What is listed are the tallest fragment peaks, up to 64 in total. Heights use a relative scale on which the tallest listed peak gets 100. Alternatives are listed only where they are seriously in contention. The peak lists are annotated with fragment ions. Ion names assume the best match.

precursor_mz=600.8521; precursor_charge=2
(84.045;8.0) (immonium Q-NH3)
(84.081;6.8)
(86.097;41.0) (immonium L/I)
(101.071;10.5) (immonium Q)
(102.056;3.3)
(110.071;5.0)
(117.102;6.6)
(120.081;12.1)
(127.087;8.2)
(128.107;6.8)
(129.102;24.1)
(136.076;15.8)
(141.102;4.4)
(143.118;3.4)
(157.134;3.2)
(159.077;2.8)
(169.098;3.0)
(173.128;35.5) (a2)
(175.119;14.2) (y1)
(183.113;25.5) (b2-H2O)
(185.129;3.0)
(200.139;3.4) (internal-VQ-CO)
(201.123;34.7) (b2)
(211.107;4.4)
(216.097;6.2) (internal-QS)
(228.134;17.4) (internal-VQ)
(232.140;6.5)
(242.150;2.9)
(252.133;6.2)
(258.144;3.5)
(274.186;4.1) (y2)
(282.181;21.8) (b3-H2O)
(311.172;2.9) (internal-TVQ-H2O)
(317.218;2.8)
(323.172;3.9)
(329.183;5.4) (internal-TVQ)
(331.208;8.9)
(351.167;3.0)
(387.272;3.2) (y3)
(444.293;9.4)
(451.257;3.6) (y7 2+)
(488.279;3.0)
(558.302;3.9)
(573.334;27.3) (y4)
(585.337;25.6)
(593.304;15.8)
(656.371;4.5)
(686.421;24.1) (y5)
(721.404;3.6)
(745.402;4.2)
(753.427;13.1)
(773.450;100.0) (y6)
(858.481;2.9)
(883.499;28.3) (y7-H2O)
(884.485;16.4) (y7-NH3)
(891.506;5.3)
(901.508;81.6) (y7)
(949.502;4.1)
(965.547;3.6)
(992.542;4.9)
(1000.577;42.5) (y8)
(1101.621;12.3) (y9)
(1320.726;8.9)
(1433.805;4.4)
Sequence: VTVQSLE[Carbamidomethyl]IVR
Match confidence: 0.65
Other possibilities: something else (prob. 0.35)

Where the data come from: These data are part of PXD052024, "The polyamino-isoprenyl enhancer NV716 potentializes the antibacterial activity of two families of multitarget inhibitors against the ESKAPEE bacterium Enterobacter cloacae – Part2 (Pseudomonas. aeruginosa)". The sample was obtained from Pseudomonas aeruginosa BWHPSA046. Sample conditions: strain: PAO1; material: total cell lysate; extract: streptavidin enrichment of desthiobiotin-clicked proteins. Cleavage enzyme: trypsin. Note that the instrument was Q Exactive Plus. Where isotope peaks gave a fragment's charge, it was converted to its singly charged m/z.